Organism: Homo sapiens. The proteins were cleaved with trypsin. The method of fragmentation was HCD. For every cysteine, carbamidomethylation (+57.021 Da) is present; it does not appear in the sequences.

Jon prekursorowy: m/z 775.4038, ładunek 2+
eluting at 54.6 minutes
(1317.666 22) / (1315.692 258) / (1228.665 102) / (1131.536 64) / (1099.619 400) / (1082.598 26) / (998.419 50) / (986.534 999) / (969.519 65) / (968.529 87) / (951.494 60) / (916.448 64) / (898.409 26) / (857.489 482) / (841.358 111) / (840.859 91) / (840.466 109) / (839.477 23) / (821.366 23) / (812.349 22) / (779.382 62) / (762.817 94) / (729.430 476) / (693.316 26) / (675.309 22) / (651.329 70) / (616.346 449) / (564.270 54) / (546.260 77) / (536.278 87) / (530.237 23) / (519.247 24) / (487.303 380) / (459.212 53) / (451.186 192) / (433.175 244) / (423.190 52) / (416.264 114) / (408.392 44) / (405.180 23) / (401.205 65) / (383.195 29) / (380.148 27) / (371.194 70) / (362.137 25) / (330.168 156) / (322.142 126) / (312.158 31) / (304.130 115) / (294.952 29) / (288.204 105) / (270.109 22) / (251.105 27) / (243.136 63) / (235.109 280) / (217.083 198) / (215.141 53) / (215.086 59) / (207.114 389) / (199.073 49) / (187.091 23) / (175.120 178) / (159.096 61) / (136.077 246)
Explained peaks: 175.120 (y1), 288.204 (y2), 416.264 (y3), 487.303 (y4), 616.346 (y5), 729.430 (y6), 857.489 (y7), 986.534 (y8), 1099.619 (y9), 1228.665 (y10), 1315.692 (y11), 235.109 (b2), 322.142 (b3), 451.186 (b4), 564.270 (b5), 693.316 (b6), 821.366 (b7), 840.466 (y7-NH3), 968.529 (y8-H2O), 1082.598 (y9-NH3), 304.130 (b3-H2O), 433.175 (b4-H2O), 546.260 (b5-H2O), 675.309 (b6-H2O), 916.448 (b8-H2O), 207.114 (a2), 423.190 (a4), 536.278 (a5), 199.073 (internal SE-H2O), 215.141 (internal EI-CO), 217.083 (internal SE), 243.136 (internal EI), 251.105 (internal YS), 312.158 (internal SEI-H2O), 330.168 (internal SEI), 362.137 (internal YSE-H2O), 371.194 (internal IEQ), 380.148 (internal YSE), 459.212 (internal SEIE), 136.077 (Y immonium)
Leading candidate: AYSEIEQLQ(deam)AQIR - 0.99
Mods: deamidation on Q9
Chemical formula: C67H108N18O24
Calculated mass: 1548.7784 Da
Precursor error: +9.5 ppm
Matched intensity: 86%
Residues whose order the peaks leave open: A1-Y2